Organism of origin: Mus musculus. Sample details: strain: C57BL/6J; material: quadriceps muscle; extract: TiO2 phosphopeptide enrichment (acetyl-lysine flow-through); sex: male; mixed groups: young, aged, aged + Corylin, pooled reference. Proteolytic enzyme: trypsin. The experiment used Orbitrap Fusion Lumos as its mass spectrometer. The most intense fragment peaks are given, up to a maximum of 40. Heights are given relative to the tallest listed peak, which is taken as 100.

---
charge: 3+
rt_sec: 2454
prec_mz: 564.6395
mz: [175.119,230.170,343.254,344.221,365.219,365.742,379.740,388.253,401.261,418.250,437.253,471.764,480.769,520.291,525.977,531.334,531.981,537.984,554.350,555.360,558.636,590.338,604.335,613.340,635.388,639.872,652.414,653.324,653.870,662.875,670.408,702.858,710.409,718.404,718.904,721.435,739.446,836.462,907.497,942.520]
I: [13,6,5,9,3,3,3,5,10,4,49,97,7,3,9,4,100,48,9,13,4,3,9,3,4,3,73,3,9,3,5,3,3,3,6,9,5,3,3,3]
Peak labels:
- 175.119: y1
- 555.360: y5
- 652.414: y6
- 418.250: b2
- 531.334: b3
- 344.221: b4++
- 379.740: b5++
- 437.253: b6++
- 653.324: b10++
- 702.858: b11++
- 635.388: y6-NH3
- 721.435: y7-H3PO4
- 836.462: y8-H3PO4
- 907.497: y9-H3PO4
- 670.408: b4-NH3
- 942.520: b7-H3PO4
- 471.764: b7-H3PO4++
- 520.291: b8-H3PO4++
- 604.335: b10-H3PO4++
- 653.870: b11-H3PO4++
- 710.409: b12-H3PO4++
- 531.981: parent-H3PO4+++
- 558.636: parent-H2O+++
- 365.219: int. PPAV
- 230.170: cleaved tag
Proposed sequence: [+229.1629]-TSLRADS[+79.9663]PPAVIR
Assignment confidence: confident, 99%
Lower-ranked matches: none
Mods: a TMT 6/10/11-plex tag on the N-terminus and phosphorylation on S7 | Molecular formula: C67[13C]4H124N20[15N]O24P | Theoretical neutral mass: 1690.8970 Da | Precursor error: -0.2 ppm | Share of listed intensity explained: 78% | Measured neutral mass: 1690.897 Da | Residues whose order the peaks leave open: T1-S2, P9-A10